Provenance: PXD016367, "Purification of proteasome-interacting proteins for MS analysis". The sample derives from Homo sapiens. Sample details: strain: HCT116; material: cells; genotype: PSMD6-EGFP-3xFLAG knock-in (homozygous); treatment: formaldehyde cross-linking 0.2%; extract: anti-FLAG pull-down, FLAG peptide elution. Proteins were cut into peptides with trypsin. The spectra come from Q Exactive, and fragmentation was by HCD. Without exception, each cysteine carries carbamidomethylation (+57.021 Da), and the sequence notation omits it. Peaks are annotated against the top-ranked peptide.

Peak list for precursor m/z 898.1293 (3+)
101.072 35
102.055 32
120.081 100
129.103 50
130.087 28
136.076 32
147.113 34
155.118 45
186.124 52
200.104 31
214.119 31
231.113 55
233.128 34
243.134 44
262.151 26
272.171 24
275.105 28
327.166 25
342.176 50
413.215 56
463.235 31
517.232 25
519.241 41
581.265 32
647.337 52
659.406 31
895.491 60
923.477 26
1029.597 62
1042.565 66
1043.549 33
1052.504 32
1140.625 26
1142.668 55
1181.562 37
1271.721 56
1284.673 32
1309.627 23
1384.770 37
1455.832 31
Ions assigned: {"147.113": "y1", "519.241": "y4", "647.337": "y5", "923.477": "y7", "1181.562": "y9", "1309.627": "y10", "155.118": "b1", "895.491": "b7", "1042.565": "b8", "1284.673": "b10", "129.103": "y1-H2O", "130.087": "y1-NH3", "101.072": "imm Q", "102.055": "imm E", "120.081": "imm F", "136.076": "imm Y"}
Candidate: [Delta:H(2)C(2)]-KLQQELEFLEVQEEYIKDEQK 35%